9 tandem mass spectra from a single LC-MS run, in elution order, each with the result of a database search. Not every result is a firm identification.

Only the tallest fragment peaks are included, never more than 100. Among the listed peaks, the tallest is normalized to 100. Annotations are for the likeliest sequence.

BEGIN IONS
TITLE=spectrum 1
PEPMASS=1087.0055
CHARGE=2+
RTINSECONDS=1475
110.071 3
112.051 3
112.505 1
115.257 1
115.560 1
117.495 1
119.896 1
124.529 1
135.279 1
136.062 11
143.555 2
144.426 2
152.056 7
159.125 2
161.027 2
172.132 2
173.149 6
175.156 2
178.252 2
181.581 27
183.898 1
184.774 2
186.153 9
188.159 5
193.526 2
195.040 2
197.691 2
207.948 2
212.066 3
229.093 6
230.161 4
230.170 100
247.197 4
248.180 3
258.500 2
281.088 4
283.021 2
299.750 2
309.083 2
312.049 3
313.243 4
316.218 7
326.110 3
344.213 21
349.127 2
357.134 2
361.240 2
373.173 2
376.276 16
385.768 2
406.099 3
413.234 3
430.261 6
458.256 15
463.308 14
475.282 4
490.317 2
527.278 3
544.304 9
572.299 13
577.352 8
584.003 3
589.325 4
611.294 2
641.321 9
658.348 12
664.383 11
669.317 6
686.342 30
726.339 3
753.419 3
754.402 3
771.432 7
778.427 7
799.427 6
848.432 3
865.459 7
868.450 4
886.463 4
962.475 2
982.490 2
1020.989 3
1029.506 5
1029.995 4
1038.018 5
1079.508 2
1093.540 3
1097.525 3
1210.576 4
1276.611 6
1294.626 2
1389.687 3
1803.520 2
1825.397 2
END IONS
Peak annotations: 376.276 = y1 +K[TMT6plex] | 463.308 = y2 +S | 577.352 = y3 +N | 664.383 = y4 +S | 778.427 = y5 +N | 865.459 = y6 +S | 1093.540 = y8 +NN | 344.213 = b1 +[TMT6plex]-N | 458.256 = b2 +N | 572.299 = b3 +N | 686.342 = b4 +N | 799.427 = b5 +I | 848.432 = y6-NH3 | 962.475 = y7-NH3 | 1276.611 = y10-H3PO4 | 1389.687 = y11-H3PO4 | 669.317 = b4-NH3 | 868.450 = b6-H3PO4 | 982.490 = b7-H3PO4 | 1210.576 = b9-H3PO4 | 316.218 = a1 | 430.261 = a2 | 544.304 = a3 | 658.348 = a4 | 771.432 = a5 | 1038.018 = prec-H3PO4++ | 230.170 = whole tag
Proposed peptide: [TMT6plex]-NNNNIS[Phospho]NNNSNSNSK[TMT6plex] [99%]
Error: +0.1 ppm

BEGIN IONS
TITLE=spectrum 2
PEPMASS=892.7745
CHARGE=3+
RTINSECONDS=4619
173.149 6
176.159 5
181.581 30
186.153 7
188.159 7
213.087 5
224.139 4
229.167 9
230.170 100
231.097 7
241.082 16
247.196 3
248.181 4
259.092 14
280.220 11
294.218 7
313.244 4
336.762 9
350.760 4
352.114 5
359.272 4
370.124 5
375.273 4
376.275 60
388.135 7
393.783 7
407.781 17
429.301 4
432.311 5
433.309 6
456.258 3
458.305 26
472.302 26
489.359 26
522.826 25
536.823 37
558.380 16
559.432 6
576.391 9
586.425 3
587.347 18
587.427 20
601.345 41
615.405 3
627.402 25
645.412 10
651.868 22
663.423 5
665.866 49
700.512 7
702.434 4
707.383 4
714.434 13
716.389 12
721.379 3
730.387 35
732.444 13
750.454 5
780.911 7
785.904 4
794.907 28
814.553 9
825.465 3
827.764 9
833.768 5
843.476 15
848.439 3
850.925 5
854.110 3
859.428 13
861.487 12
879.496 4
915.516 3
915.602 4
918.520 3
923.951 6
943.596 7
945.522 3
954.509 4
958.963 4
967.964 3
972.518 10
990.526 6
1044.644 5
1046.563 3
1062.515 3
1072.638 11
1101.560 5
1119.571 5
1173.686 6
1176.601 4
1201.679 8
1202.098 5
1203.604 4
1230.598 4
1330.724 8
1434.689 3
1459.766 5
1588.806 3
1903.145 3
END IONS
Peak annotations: 376.275 = y1 +K[TMT6plex] | 489.359 = y2 +L | 576.391 = y3 +S | 663.423 = y4 +S | 587.427 = b1 +[TMT6plex]-K[TMT6plex] | 294.218 = b1++ | 700.512 = b2 +I | 350.760 = b2++ | 814.553 = b3 +N | 407.781 = b3++ | 943.596 = b4 +E | 472.302 = b4++ | 1072.638 = b5 +E | 536.823 = b5++ | 1201.679 = b6 +E | 601.345 = b6++ | 1330.724 = b7 +E | 665.866 = b7++ | 1459.766 = b8 +E | 730.387 = b8++ | 1588.806 = b9 +E | 794.907 = b9++ | 859.428 = b10++ +E | 923.951 = b11++ +E | 558.380 = y3-H2O | 645.412 = y4-H2O | 732.444 = y5-H3PO4 | 861.487 = y6-H3PO4 | 990.526 = y7-H3PO4 | 1119.571 = y8-H3PO4 | 721.379 = b8-H2O++ | 785.904 = b9-H2O++ | 559.432 = a1 | 915.602 = a4 | 1044.644 = a5 | 1173.686 = a6 | 231.097 = int EE-CO | 241.082 = int EE-H2O | 259.092 = int EE | 370.124 = int EEE-H2O | 388.135 = int EEE | 230.170 = whole tag
Proposed peptide: [TMT6plex]-K[TMT6plex]INEEEEEEEES[Phospho]SSLK[TMT6plex] [85%]; else [TMT6plex]-K[TMT6plex]INEEEEEEEESS[Phospho]SLK[TMT6plex] [10%]
Error: -0.7 ppm

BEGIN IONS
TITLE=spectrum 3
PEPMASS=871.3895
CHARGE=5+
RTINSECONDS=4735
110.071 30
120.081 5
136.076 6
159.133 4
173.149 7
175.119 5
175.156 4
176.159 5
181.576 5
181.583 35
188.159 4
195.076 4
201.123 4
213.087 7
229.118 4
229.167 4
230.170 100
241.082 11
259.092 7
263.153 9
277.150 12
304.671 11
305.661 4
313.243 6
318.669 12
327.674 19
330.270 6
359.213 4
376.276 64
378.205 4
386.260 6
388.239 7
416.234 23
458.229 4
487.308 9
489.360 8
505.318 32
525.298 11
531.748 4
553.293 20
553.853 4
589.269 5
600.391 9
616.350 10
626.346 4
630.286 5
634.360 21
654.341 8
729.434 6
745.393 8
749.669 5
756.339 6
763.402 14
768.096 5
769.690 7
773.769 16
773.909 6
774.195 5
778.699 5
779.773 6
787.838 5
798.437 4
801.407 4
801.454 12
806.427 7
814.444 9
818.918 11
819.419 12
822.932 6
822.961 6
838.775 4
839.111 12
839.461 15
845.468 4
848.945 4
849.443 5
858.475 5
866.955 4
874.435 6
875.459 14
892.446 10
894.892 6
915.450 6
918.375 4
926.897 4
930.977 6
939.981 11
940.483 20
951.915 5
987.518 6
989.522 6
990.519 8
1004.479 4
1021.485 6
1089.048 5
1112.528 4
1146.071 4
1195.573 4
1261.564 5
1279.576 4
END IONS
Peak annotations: 376.276 = y1 +K[TMT6plex] | 505.318 = y2 +E | 634.360 = y3 +E | 763.402 = y4 +E | 892.446 = y5 +E | 1021.485 = y6 +E | 1279.576 = y8 +EE | 818.918 = y9++ +K[TMT6plex] | 875.459 = y10++ +L | 939.981 = y11++ +E | 989.522 = y12++ +V | 416.234 = b2 +[TMT6plex]-GE | 553.293 = b3 +H | 277.150 = b3++ | 654.341 = b4 +T | 327.674 = b4++ | 801.407 = b5 +F | 915.450 = b6 +N | 458.229 = b6++ | 531.748 = b7++ +M[Oxidation] | 787.838 = b11++ | 487.308 = y2-H2O | 616.350 = y3-H2O | 745.393 = y4-H2O | 874.435 = y5-H2O | 1261.564 = y8-H2O | 866.955 = y10-NH3++ | 930.977 = y11-H2O++ | 318.669 = b4-H2O++ | 1112.528 = b8-CH4SO | 388.239 = a2 | 525.298 = a3 | 626.346 = a4 | 201.123 = int EV-CO | 229.118 = int EV | 241.082 = int EE-H2O | 259.092 = int EE | 600.391 = int ELK[TMT6plex] | 729.434 = int ELK[TMT6plex]E | 110.071 = imm. H | 120.081 = imm. F | 136.076 = imm. Y | 230.170 = whole tag | 819.419 = y9++ iso1 | 940.483 = y11++ iso1
Proposed peptide: [TMT6plex]-GEHTFNM[Oxidation]NM[Oxidation]HNYNNNS[Phospho]EVELK[TMT6plex]EEEEEEEK[TMT6plex] [70%]; else [TMT6plex]-GEHTFNM[Oxidation]NM[Oxidation]HNY[Phospho]NNNSEVELK[TMT6plex]EEEEEEEK[TMT6plex] [30%]

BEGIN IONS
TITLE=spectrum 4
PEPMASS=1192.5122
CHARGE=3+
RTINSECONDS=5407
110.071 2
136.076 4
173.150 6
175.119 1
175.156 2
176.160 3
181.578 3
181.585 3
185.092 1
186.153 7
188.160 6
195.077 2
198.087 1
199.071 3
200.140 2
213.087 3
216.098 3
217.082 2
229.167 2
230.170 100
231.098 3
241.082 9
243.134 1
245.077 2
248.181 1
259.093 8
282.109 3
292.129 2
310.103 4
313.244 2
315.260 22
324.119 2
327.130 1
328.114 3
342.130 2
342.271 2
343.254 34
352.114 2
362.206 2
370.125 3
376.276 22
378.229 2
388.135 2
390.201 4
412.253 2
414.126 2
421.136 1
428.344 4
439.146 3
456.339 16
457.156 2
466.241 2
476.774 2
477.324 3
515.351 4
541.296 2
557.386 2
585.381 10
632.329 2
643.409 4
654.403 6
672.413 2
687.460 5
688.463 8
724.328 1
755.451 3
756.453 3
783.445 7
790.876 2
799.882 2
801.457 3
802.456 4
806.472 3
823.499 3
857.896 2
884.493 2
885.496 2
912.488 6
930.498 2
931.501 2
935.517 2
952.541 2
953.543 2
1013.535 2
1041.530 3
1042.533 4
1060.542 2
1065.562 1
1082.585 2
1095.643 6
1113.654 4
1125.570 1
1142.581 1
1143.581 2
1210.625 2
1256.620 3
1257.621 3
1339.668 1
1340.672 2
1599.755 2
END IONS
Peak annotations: 376.276 = y1 +K[TMT6plex] | 823.499 = y4 +YQR | 412.253 = y4++ | 952.541 = y5 +E | 476.774 = y5++ | 541.296 = y6++ +E | 1210.625 = y7 +E | 1339.668 = y8 +E | 343.254 = b1 +[TMT6plex]-I | 456.339 = b2 +I | 585.381 = b3 +E | 672.413 = b4 +S | 801.457 = b5 +E | 930.498 = b6 +E | 515.351 = y2-NH3 | 643.409 = y3-NH3 | 806.472 = y4-NH3 | 935.517 = y5-NH3 | 654.403 = b4-H2O | 783.445 = b5-H2O | 912.488 = b6-H2O | 1041.530 = b7-H2O | 1142.581 = b8-H3PO4 | 1256.620 = b9-H3PO4 | 315.260 = a1 | 428.344 = a2 | 557.386 = a3 | 370.125 = int EEE-H2O | 388.135 = int EEE | 136.076 = imm. Y | 230.170 = whole tag | 953.543 = y5 iso1 | 1042.533 = b7-H2O iso1 | 1257.621 = b9-H3PO4 iso1 | 1340.672 = y8 iso1
Proposed peptide: [TMT6plex]-IIESEEET[Phospho]NINS[Phospho]DDEEEEEEYQRK[TMT6plex] [90%]; else [TMT6plex]-IIES[Phospho]EEETNINS[Phospho]DDEEEEEEYQRK[TMT6plex] [5%]
Error: -0.5 ppm

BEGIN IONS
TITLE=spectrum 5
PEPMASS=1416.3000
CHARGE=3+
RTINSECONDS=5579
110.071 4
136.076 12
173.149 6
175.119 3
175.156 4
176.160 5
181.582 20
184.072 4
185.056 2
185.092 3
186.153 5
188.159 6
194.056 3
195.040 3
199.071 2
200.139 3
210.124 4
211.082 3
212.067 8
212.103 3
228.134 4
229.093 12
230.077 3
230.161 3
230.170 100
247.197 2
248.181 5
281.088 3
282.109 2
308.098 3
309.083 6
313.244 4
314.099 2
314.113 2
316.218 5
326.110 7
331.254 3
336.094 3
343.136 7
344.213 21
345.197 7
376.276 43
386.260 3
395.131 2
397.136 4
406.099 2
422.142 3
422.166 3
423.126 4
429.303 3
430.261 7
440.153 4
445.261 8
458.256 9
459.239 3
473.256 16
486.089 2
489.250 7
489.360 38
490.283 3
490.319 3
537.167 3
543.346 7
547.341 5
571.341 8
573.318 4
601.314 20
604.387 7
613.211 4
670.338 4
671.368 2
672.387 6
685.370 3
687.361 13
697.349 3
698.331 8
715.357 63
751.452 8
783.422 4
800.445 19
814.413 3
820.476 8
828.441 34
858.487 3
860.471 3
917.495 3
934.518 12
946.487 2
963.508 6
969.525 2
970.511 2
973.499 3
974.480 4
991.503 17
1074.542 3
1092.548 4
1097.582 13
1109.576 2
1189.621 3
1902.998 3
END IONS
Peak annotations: 376.276 = y1 +K[TMT6plex] | 489.360 = y2 +L | 604.387 = y3 +D | 751.452 = y4 +F | 344.213 = b1 +[TMT6plex]-N | 473.256 = b2 +E | 601.314 = b3 +Q | 715.357 = b4 +N | 828.441 = b5 +I | 991.503 = b6 +Y | 1092.548 = b7 +T | 820.476 = y5-H3PO4 | 934.518 = y6-H3PO4 | 1097.582 = y7-H3PO4 | 697.349 = b4-H2O | 698.331 = b4-NH3 | 973.499 = b6-H2O | 974.480 = b6-NH3 | 1074.542 = b7-H2O | 316.218 = a1 | 445.261 = a2 | 573.318 = a3 | 687.361 = a4 | 800.445 = a5 | 963.508 = a6 | 200.139 = int NI-CO | 228.134 = int NI | 229.093 = int NN | 230.077 = int DN | 343.136 = int NNN | 136.076 = imm. Y | 230.170 = whole tag
Proposed peptide: [TMT6plex]-NEQNIYTM[Oxidation]DDTDNNNNNINNNNNIYNS[Phospho]FDLK[TMT6plex] [90%]
Error: +4.6 ppm

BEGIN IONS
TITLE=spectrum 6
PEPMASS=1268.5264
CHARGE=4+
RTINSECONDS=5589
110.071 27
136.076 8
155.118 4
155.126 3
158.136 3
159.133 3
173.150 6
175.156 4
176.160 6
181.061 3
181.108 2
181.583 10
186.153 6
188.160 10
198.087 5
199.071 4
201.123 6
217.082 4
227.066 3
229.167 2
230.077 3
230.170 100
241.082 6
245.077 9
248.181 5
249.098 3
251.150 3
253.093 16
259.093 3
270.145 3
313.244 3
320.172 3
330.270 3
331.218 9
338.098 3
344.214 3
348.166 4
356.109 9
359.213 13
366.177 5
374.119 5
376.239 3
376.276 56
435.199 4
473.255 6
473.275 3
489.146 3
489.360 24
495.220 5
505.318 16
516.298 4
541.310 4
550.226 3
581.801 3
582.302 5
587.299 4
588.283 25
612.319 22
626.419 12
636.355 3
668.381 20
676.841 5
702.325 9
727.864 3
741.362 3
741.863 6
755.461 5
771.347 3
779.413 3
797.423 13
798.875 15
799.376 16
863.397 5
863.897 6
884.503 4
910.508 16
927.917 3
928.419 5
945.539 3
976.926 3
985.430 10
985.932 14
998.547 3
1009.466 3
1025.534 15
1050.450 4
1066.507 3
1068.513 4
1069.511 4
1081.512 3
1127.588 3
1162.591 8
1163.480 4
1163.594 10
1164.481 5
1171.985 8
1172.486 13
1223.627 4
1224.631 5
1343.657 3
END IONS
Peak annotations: 376.276 = y1 +K[TMT6plex] | 505.318 = y2 +E | 668.381 = y3 +Y | 797.423 = y4 +E | 910.508 = y5 +L | 1025.534 = y6 +D | 1162.591 = y7 +H | 581.801 = y7++ | 359.213 = b1 +[TMT6plex]-E | 473.255 = b2 +N | 588.283 = b3 +D | 945.539 = b4 +K[TMT6plex] | 473.275 = b4++ | 1223.627 = b6 +YD | 612.319 = b6++ | 676.841 = b7++ +E | 741.362 = b8++ +E | 798.875 = b9++ +D | 863.397 = b10++ +E | 927.917 = b11++ +E | 985.430 = b12++ +D | 1171.985 = b15++ +EED | 779.413 = y4-H2O | 976.926 = b12-NH3++ | 1163.480 = b15-NH3++ | 331.218 = a1 | 201.123 = int SI | 217.082 = int DE-CO | 227.066 = int DE-H2O | 230.077 = int ND | 241.082 = int EE-H2O | 245.077 = int DE | 251.150 = int IH | 253.093 = int HD | 259.093 = int EE | 356.109 = int DEE-H2O | 366.177 = int IHD | 374.119 = int DEE | 489.146 = int DEED | 495.220 = int HDLE | 636.355 = int DK[TMT6plex]Y | 110.071 = imm. H | 136.076 = imm. Y | 230.170 = whole tag | 799.376 = b9++ iso1 | 863.897 = b10++ iso1 | 928.419 = b11++ iso1 | 985.932 = b12++ iso1 | 1163.594 = y7 iso1 | 1172.486 = b15++ iso1 | 1224.631 = b6 iso1
Proposed peptide: [TMT6plex]-ENDK[TMT6plex]YDEEDEEDEEDIEEDNM[Oxidation]NY[Phospho]M[Oxidation]DSIHDLEYEK[TMT6plex] [55%]; else [TMT6plex]-ENDK[TMT6plex]YDEEDEEDEEDIEEDNM[Oxidation]NYM[Oxidation]DS[Phospho]IHDLEYEK[TMT6plex] [45%]

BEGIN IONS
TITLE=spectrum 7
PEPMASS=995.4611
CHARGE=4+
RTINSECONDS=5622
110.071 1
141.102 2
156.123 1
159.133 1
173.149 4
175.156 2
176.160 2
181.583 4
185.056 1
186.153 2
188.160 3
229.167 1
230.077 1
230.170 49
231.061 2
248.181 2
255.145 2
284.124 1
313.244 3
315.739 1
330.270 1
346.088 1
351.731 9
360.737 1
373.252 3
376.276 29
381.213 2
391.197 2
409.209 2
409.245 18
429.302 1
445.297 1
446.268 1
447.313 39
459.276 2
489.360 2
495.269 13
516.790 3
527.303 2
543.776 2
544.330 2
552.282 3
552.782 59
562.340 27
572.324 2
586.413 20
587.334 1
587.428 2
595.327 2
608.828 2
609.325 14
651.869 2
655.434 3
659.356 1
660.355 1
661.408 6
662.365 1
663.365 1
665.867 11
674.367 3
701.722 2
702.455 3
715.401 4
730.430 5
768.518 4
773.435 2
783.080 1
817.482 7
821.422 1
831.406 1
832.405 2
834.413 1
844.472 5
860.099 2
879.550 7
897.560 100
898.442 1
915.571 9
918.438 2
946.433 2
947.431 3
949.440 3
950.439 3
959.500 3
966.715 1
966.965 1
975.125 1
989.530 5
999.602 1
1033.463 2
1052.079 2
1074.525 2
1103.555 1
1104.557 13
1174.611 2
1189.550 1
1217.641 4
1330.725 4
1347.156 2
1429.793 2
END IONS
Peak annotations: 376.276 = y1 +K[TMT6plex] | 447.313 = y2 +A | 562.340 = y3 +D | 661.408 = y4 +V | 587.428 = b1 +[TMT6plex]-K[TMT6plex] | 702.455 = b2 +D | 351.731 = b2++ | 817.482 = b3 +D | 409.245 = b3++ | 989.530 = b5 +GD | 495.269 = b5++ | 1104.557 = b6 +D | 552.782 = b6++ | 1217.641 = b7 +I | 609.325 = b7++ | 1330.725 = b8 +L | 665.867 = b8++ | 1429.793 = b9 +V | 715.401 = b9++ | 1052.079 = b13++ | 701.722 = b13+++ | 783.080 = b15+++ +ED | 821.422 = b16+++ +D | 429.302 = y2-H2O | 544.330 = y3-H2O | 730.430 = y5-H3PO4 | 844.472 = y6-H3PO4 | 959.500 = y7-H3PO4 | 1074.525 = y8-H3PO4 | 1189.550 = y9-H3PO4 | 543.776 = b6-H2O++ | 230.077 = int ND | 231.061 = int DD | 346.088 = int DDD | 445.297 = int SK[TMT6plex] | 587.334 = int K[TMT6plex]ND | 674.367 = int SK[TMT6plex]ND | 230.170 = whole tag
Proposed peptide: [TMT6plex]-K[TMT6plex]DDGDDILVSK[TMT6plex]NDEDDDDDDDNS[Phospho]VDAK[TMT6plex] [99%]
Error: -1.1 ppm

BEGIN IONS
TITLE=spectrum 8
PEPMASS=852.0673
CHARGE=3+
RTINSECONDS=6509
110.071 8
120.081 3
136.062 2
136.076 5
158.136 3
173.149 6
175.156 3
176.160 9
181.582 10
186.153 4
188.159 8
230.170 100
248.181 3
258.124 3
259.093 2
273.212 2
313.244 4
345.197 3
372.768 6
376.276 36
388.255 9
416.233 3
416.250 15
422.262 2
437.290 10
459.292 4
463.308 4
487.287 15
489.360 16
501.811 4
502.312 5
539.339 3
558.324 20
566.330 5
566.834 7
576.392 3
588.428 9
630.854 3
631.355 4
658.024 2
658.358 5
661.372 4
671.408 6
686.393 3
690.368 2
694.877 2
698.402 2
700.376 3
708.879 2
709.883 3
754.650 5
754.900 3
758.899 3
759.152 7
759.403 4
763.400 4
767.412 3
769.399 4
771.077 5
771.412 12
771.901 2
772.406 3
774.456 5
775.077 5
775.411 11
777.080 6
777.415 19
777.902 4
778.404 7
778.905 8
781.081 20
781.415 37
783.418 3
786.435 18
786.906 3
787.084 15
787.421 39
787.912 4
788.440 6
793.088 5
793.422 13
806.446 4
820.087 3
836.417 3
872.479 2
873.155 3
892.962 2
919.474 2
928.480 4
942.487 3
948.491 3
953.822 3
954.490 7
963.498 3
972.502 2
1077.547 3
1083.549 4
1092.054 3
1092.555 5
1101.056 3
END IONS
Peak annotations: 376.276 = y1 +K[TMT6plex] | 489.360 = y2 +I | 588.428 = y3 +V | 372.768 = y4++ +R | 437.290 = y5++ +E | 501.811 = y6++ +E | 566.330 = y7++ +E | 630.854 = y8++ +E | 416.250 = b1 +[TMT6plex]-W | 487.287 = b2 +A | 558.324 = b3 +A | 671.408 = b4 +I | 786.435 = b5 +D | 708.879 = y10-H3PO4++ | 942.487 = b7-H3PO4 | 388.255 = a1 | 459.292 = a2 | 230.170 = whole tag | 502.312 = y6++ iso1 | 631.355 = y8++ iso1
Proposed peptide: [TMT6plex]-WAAIDS[Phospho]SSS[Phospho]EEEERVIK[TMT6plex] [30%]; else [TMT6plex]-WAAIDSS[Phospho]SS[Phospho]EEEERVIK[TMT6plex] [25%]; else [TMT6plex]-WAAIDS[Phospho]SS[Phospho]SEEEERVIK[TMT6plex] [20%]; else [TMT6plex]-WAAIDSS[Phospho]S[Phospho]SEEEERVIK[TMT6plex] [20%]

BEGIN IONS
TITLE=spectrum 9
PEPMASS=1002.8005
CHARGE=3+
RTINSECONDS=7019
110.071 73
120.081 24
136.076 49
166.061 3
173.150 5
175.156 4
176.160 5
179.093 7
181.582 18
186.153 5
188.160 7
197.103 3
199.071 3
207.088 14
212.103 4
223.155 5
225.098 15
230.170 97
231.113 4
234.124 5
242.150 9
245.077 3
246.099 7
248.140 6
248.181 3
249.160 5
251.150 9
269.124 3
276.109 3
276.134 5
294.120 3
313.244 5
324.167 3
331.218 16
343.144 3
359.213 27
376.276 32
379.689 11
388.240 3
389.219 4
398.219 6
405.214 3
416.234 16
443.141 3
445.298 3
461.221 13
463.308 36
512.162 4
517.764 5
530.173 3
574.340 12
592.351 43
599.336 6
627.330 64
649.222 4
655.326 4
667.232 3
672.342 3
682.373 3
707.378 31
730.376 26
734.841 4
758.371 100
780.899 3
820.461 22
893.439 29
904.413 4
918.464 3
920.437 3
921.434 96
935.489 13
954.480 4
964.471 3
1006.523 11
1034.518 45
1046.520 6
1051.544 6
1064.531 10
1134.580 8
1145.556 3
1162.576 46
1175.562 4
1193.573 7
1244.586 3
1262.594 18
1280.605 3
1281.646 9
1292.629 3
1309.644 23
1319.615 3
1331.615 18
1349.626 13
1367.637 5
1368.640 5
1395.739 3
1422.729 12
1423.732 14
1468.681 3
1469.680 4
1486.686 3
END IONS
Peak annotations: 376.276 = y1 +K[TMT6plex] | 463.308 = y2 +S | 592.351 = y3 +E | 707.378 = y4 +D | 820.461 = y5 +I | 935.489 = y6 +D | 1064.531 = y7 +E | 1193.573 = y8 +E | 359.213 = b1 +[TMT6plex]-E | 416.234 = b2 +G | 627.330 = b4 +PN | 758.371 = b5 +M | 921.434 = b6 +Y | 1034.518 = b7 +I | 1162.576 = b8 +Q | 1309.644 = b9 +F | 1422.729 = b10 +L | 445.298 = y2-H2O | 223.155 = y2-H2O++ | 574.340 = y3-H2O | 918.464 = y6-NH3 | 1046.520 = y7-H2O | 1175.562 = y8-H2O | 1262.594 = y9-H3PO4 | 1349.626 = y10-H3PO4 | 1486.686 = y11-H3PO4 | 904.413 = b6-NH3 | 1145.556 = b8-NH3 | 1292.629 = b9-NH3 | 331.218 = a1 | 388.240 = a2 | 599.336 = a4 | 730.376 = a5 | 893.439 = a6 | 1006.523 = a7 | 1134.580 = a8 | 1281.646 = a9 | 197.103 = int HS-CO | 207.088 = int HS-H2O | 212.103 = int PN | 225.098 = int HS | 242.150 = int IQ | 245.077 = int ED | 248.140 = int QF-CO | 251.150 = int LH | 269.124 = int GPN | 276.134 = int QF | 343.144 = int PNM | 389.219 = int IQF | 398.219 = int FLH | 405.214 = int YIQ | 110.071 = imm. H | 120.081 = imm. F | 136.076 = imm. Y | 230.170 = whole tag | 1423.732 = b10 iso1
Proposed peptide: [TMT6plex]-EGPNMYIQFLHSS[Phospho]EEDIDESK[TMT6plex] [55%]; else [TMT6plex]-EGPNMYIQFLHS[Phospho]SEEDIDESK[TMT6plex] [40%]

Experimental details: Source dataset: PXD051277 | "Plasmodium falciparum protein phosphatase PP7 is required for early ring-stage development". Organism of origin: Plasmodium falciparum 3D7. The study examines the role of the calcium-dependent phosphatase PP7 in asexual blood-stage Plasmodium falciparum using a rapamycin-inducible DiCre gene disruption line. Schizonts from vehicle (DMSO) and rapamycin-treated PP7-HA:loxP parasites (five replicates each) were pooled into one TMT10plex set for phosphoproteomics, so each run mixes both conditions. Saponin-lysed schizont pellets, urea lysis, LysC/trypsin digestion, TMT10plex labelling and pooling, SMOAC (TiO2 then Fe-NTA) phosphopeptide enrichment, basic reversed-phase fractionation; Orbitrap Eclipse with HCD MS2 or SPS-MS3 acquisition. Conditions of this sample: strain: 3D7 DiCre PP7-HA:loxP; material: schizonts (saponin-lysed parasite pellet); medium: RPMI 1640 with Albumax II in human erythrocytes; extract: SMOAC phosphopeptide enrichment, basic reversed-phase fractionation; tmt channels: vehicle (DMSO) vs rapamycin-induced PP7 disruption, 5 each; fraction: fraction 4. The digesting enzyme was trypsin. Mass spectrometer: Orbitrap Eclipse. Fragmentation method: HCD.